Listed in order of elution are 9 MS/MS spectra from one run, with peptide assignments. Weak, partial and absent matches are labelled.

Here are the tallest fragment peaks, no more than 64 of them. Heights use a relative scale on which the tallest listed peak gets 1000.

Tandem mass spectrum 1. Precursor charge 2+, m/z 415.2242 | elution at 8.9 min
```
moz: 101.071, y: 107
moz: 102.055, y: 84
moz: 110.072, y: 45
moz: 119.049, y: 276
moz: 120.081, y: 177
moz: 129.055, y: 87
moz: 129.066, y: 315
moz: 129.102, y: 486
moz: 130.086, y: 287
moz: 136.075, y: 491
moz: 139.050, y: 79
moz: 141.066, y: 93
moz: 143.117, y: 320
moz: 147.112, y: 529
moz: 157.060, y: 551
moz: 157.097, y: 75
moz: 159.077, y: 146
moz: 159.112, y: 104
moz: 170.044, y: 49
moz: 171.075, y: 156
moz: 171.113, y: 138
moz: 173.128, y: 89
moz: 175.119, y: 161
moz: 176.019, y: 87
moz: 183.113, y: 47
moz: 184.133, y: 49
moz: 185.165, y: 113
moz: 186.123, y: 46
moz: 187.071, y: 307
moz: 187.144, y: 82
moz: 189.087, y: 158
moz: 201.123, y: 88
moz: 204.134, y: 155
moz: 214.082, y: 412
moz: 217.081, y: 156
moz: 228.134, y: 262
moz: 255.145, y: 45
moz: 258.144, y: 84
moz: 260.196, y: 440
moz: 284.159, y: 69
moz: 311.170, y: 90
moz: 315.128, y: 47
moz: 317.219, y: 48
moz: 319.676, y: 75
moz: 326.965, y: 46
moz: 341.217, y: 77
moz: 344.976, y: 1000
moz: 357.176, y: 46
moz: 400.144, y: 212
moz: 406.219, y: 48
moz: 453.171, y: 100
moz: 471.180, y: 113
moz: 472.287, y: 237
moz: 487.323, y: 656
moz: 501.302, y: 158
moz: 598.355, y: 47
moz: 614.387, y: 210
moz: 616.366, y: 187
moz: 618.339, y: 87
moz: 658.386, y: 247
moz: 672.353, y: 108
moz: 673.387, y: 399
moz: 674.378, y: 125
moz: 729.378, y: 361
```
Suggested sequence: (+27.99)-GAGEGAVLK
Assignment confidence: 90%
Next best: none close
Elemental formula: C35H60N10O13 | Calculated mass: 828.4341 Da | Observed mass: 828.434 Da
Labelled peaks: 147.112 -> y1, 260.196 -> y2, 487.323 -> y5, 616.366 -> y6, 673.387 -> y7, 157.060 -> b2, 214.082 -> b3, 400.144 -> b5, 471.180 -> b6, 129.102 -> y1-18, 130.086 -> y1-17, 598.355 -> y6-18, 139.050 -> b2-18, 453.171 -> b6-18, 129.066 -> a2, 406.219 -> precursor-18^2+, 228.134 -> GAV internal, 315.128 -> AGEG internal, 341.217 -> GAVL internal, 357.176 -> EGAV internal, 102.055 -> immonium E

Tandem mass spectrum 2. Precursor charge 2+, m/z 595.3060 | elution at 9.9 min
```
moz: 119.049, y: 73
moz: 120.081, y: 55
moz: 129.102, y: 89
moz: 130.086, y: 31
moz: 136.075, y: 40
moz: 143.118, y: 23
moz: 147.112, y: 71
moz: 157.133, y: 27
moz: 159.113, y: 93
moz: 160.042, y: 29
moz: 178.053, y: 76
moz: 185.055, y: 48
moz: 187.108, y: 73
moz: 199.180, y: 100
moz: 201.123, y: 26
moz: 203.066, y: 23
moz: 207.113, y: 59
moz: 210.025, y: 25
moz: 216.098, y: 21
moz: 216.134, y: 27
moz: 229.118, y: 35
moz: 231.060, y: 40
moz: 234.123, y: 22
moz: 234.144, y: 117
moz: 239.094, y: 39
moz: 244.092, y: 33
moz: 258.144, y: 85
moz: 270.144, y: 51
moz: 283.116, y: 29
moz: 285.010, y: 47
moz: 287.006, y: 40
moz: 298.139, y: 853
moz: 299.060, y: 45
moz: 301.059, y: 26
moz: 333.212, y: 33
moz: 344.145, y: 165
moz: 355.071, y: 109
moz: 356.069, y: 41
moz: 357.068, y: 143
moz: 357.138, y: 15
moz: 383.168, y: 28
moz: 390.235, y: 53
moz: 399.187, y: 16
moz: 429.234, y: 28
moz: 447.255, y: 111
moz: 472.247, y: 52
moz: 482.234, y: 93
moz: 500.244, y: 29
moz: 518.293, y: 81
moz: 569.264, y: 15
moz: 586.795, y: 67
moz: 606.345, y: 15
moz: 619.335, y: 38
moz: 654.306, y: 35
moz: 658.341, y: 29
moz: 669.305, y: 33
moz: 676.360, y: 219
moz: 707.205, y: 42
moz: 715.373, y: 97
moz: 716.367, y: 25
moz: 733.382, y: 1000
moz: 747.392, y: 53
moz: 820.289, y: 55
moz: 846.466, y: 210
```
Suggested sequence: (+27.99)-DSLIGGTAGGVSK
Assignment confidence: 65%
Next best: DS(+27.99)LIGGTAGGVSK - 10%; anything else - 25%
The fragments leave the site open.
Observed mass: 1188.597 Da
Labelled peaks (best match): 147.112 -> y1, 234.144 -> y2, 333.212 -> y3, 390.235 -> y4, 447.255 -> y5, 518.293 -> y6, 619.335 -> y7, 676.360 -> y8, 733.382 -> y9, 846.466 -> y10, 231.060 -> b2, 344.145 -> b3, 129.102 -> y1-18, 130.086 -> y1-17, 216.134 -> y2-18, 715.373 -> y9-18, 654.306 -> b7-18, 203.066 -> a2, 586.795 -> precursor-17^2+, 159.113 -> VS-28 internal, 187.108 -> VS internal, 201.123 -> SL internal, 216.098 -> GGT internal

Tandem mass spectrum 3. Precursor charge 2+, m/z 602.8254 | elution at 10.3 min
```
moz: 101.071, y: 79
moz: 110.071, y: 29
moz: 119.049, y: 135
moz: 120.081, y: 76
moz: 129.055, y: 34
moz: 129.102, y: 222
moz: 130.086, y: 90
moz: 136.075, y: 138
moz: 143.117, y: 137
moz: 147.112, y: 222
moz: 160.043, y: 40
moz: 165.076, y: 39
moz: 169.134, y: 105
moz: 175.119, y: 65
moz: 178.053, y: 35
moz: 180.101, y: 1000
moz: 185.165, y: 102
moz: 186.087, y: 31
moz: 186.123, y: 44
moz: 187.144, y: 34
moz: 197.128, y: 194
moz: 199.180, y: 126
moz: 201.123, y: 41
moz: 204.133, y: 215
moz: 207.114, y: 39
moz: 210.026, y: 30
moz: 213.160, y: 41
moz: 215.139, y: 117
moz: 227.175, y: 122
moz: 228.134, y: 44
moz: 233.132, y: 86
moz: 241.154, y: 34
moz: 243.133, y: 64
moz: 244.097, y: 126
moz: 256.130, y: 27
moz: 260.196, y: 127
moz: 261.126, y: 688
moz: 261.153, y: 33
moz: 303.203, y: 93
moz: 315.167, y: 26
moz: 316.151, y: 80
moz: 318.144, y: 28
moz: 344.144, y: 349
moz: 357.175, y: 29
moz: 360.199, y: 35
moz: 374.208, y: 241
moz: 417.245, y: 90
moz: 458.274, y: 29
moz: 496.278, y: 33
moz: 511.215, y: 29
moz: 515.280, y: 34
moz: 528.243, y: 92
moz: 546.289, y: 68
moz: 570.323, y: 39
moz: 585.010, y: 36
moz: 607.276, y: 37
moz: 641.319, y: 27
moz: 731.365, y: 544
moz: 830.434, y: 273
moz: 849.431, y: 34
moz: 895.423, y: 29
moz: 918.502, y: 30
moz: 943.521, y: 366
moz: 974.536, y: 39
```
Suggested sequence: LM(+15.99)IVGQENVGK selected as M+1
Assignment confidence: 60%
Next best: LM(+15.99)LVGQENVGK selected as M+1 - 35%
The sequence fits with Ile and with Leu.
Observed mass: 1203.636 Da (M+1 peak)
Labelled peaks (best match): 147.112 -> y1, 204.133 -> y2, 303.203 -> y3, 417.245 -> y4, 546.289 -> y5, 731.365 -> y7, 830.434 -> y8, 943.521 -> y9, 261.126 -> b2, 374.208 -> b3, 129.102 -> y1-18, 130.086 -> y1-17, 186.123 -> y2-18, 197.128 -> b2-64, 233.132 -> a2, 570.323 -> precursor-64^2+, 101.071 -> immonium Q

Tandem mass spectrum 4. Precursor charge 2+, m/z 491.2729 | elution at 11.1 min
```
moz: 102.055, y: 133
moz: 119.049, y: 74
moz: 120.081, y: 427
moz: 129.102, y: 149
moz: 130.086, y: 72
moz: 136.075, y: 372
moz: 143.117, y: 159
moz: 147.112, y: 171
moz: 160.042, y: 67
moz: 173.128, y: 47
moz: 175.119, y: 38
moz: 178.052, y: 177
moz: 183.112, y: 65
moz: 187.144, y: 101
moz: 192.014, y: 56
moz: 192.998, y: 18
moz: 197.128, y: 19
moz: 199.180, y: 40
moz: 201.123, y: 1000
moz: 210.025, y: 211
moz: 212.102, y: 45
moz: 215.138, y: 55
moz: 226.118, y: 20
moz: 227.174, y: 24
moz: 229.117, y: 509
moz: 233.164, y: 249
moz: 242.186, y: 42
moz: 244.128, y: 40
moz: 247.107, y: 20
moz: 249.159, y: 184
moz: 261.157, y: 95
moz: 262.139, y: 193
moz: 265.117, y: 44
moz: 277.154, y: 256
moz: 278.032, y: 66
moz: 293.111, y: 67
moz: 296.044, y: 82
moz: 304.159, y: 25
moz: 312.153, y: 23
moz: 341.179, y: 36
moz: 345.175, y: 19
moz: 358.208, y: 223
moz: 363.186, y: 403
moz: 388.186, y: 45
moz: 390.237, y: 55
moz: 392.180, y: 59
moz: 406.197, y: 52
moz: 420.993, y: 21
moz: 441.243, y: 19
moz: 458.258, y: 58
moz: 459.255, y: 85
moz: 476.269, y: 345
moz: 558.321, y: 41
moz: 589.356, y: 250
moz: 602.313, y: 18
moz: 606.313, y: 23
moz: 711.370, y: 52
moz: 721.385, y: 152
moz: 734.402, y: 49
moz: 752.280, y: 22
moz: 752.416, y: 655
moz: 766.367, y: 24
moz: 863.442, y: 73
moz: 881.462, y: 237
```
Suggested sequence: VEYLLTDK selected as M+1
Assignment confidence: 90%
Next best: none close
Elemental formula: C45H73N9O15 | Calculated mass: 979.5226 Da | Observed mass: 980.531 Da (M+1 peak)
Labelled peaks: 147.112 -> y1, 262.139 -> y2, 363.186 -> y3, 476.269 -> y4, 589.356 -> y5, 752.416 -> y6, 881.462 -> y7, 229.117 -> b2, 392.180 -> b3, 129.102 -> y1-18, 130.086 -> y1-17, 244.128 -> y2-18, 345.175 -> y3-18, 458.258 -> y4-18, 734.402 -> y6-18, 863.442 -> y7-18, 201.123 -> a2, 187.144 -> LT-28 internal, 197.128 -> LT-18 internal, 199.180 -> LL-28 internal, 215.138 -> LT internal, 227.174 -> LL internal, 249.159 -> YL-28 internal, 265.117 -> EY-28 internal, 277.154 -> YL internal, 293.111 -> EY internal, 388.186 -> EYL-18 internal, 390.237 -> YLL internal, 406.197 -> EYL internal, 102.055 -> immonium E, 136.075 -> immonium Y

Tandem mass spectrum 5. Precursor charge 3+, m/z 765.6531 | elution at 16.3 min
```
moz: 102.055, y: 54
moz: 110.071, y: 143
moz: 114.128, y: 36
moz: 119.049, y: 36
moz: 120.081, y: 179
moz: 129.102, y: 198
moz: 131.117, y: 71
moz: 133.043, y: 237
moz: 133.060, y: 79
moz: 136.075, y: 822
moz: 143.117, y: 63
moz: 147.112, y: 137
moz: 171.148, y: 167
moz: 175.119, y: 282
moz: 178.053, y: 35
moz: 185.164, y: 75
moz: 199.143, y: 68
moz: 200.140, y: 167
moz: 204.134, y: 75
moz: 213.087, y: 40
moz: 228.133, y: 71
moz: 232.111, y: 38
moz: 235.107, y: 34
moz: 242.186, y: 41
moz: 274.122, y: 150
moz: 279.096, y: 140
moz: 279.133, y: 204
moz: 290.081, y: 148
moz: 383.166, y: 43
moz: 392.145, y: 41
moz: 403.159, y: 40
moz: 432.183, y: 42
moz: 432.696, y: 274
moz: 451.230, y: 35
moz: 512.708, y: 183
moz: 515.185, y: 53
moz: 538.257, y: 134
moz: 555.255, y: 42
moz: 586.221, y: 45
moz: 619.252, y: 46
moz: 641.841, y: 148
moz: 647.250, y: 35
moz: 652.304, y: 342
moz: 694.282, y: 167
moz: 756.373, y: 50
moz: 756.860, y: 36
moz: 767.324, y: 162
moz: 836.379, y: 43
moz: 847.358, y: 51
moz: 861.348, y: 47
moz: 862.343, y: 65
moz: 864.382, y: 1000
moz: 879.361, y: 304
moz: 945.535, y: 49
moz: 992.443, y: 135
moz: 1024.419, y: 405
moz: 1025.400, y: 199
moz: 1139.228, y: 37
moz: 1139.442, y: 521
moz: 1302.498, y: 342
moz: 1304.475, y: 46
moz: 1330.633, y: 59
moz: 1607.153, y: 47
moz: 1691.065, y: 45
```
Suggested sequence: IC(+57.02)ESFGANIYDC(+57.02)PDNSFER selected as M+1
Assignment confidence: 99%
Next best: none close
Elemental formula: C97H140N26O35S2 | Calculated mass: 2292.9416 Da | Observed mass: 2293.937 Da (M+1 peak)
Labelled peaks: 175.119 -> y1, 451.230 -> y3, 538.257 -> y4, 652.304 -> y5, 767.324 -> y6, 864.382 -> y7, 432.696 -> y7^2+, 1024.419 -> y8, 512.708 -> y8^2+, 1139.442 -> y9, 1302.498 -> y10, 274.122 -> b2, 403.159 -> b3, 694.282 -> b6, 879.361 -> b8, 992.443 -> b9, 847.358 -> y7-17, 619.252 -> b5-18, 861.348 -> b8-18, 862.343 -> b8-17, 200.140 -> NI-28 internal, 213.087 -> PD internal, 228.133 -> NI internal, 235.107 -> SF internal, 279.096 -> YD internal, 290.081 -> C(+57.02)E internal, 102.055 -> immonium E, 120.081 -> immonium F, 133.043 -> immonium C(cam), 136.075 -> immonium Y

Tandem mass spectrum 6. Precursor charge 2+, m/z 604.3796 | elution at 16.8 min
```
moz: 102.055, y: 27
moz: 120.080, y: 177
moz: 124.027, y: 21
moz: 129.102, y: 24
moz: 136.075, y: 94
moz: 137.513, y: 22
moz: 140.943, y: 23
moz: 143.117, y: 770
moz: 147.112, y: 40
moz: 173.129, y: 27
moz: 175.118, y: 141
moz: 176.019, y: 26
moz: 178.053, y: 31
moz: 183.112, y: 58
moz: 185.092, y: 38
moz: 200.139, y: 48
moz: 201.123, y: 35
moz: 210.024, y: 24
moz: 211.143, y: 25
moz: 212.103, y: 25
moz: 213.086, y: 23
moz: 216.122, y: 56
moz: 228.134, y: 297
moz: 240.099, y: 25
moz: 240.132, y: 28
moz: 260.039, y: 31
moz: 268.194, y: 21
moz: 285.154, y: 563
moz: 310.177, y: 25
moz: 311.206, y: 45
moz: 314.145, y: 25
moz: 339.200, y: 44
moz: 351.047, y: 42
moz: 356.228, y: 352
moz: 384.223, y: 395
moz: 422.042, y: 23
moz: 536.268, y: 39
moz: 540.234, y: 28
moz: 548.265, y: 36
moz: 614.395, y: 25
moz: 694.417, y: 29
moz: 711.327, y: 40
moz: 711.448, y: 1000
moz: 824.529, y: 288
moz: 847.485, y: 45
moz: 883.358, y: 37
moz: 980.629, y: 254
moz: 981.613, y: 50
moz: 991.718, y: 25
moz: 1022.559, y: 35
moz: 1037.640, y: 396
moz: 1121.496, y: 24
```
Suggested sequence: (+57.02)-IGGVLPGGIVLR
Assignment confidence: 90%
Next best: none close
Elemental formula: C55H98N16O14 | Calculated mass: 1206.7448 Da | Observed mass: 1206.745 Da
Labelled peaks: 175.118 -> y1, 614.395 -> y6, 711.448 -> y7, 356.228 -> y7^2+, 824.529 -> y8, 980.629 -> y10, 1037.640 -> y11, 228.134 -> b2, 285.154 -> b3, 384.223 -> b4, 694.417 -> y7-17, 143.117 -> a1, 200.139 -> a2, 211.143 -> LP internal, 212.103 -> PGG internal

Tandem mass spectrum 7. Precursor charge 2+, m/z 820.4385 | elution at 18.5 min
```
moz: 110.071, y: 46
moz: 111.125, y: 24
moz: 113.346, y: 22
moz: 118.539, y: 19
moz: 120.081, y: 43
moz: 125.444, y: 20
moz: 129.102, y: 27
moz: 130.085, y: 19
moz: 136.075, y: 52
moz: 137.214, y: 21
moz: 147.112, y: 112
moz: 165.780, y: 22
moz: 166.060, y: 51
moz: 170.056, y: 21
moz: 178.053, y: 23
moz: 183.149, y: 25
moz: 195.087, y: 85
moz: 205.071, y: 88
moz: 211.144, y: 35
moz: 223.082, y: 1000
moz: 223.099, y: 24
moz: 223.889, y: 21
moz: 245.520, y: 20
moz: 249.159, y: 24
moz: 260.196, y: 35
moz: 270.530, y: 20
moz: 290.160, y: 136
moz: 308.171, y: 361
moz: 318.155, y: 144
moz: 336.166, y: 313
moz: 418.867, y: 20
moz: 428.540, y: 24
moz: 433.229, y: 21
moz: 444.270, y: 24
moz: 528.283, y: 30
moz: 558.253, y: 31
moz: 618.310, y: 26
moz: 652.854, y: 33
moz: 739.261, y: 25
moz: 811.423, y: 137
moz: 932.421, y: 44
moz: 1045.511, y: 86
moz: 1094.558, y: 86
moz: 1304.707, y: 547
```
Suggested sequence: (+27.99)-HGIPLSTEQFEILK
Assignment confidence: 40%
Next best: anything else - 60%
Observed mass: 1638.862 Da
Labelled peaks: 147.112 -> y1, 260.196 -> y2, 1094.558 -> y9, 1304.707 -> y11, 652.854 -> y11^2+, 166.060 -> b1, 223.082 -> b2, 336.166 -> b3, 129.102 -> y1-18, 130.085 -> y1-17, 205.071 -> b2-18, 318.155 -> b3-18, 195.087 -> a2, 308.171 -> a3, 811.423 -> precursor-18^2+, 183.149 -> IP-28 internal, 211.144 -> IP internal, 110.071 -> immonium H, 120.081 -> immonium F

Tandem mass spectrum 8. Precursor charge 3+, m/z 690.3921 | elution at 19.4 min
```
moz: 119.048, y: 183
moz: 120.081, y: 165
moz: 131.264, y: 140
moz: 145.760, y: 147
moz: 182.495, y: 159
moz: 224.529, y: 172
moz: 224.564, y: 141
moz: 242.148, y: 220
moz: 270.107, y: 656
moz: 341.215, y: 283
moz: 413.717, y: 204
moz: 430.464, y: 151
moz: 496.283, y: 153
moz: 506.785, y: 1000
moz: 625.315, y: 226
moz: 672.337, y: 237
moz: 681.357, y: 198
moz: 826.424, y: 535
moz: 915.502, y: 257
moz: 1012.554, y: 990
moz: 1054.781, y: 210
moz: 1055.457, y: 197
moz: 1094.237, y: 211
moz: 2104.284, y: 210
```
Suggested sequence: LQVVSSETLVPGDIIEIQK selected as M+1
Assignment confidence: 60%
Next best: anything else - 40%
Observed mass: 2068.154 Da (M+1 peak)
Labelled peaks: 915.502 -> y8, 1012.554 -> y9, 506.785 -> y9^2+, 242.148 -> b2, 341.215 -> b3, 826.424 -> b8-18, 270.107 -> PGD internal, 625.315 -> PGDIIE internal

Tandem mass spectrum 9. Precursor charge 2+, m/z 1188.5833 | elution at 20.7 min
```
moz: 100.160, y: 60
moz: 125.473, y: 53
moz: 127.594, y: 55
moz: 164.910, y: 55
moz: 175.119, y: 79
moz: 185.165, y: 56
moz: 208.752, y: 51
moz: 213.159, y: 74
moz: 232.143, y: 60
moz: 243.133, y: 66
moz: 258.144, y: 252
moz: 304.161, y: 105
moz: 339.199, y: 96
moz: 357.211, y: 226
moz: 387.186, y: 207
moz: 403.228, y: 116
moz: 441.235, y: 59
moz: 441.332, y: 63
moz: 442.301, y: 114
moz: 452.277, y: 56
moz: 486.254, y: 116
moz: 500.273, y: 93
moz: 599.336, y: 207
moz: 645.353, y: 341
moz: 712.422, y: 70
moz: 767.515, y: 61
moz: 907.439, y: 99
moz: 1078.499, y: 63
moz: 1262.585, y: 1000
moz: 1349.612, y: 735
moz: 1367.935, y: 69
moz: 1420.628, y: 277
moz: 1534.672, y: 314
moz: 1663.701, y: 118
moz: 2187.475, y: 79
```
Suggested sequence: VISGIELENASPEEFDELVER selected as M+1
Assignment confidence: 99%
Next best: none close
Elemental formula: C103H163N25O39 | Calculated mass: 2374.1540 Da | Observed mass: 2375.152 Da (M+1 peak)
Labelled peaks: 175.119 -> y1, 304.161 -> y2, 403.228 -> y3, 645.353 -> y5, 907.439 -> y7, 1262.585 -> y10, 1349.612 -> y11, 213.159 -> b2, 357.211 -> b4, 599.336 -> b6, 712.422 -> b7, 339.199 -> b4-18, 185.165 -> a2, 243.133 -> IE internal, 258.144 -> ISG internal, 387.186 -> SGIE internal

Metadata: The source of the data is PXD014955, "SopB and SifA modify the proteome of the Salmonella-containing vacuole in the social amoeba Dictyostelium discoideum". Organisms in this study: Dictyostelium discoideum and Salmonella enterica subsp. enterica serovar Typhimurium str. 14028S. Sample conditions: fraction: gel slice 1. The digestion used trypsin. The mass spectrometer used was Q Exactive, with HCD as the fragmentation method.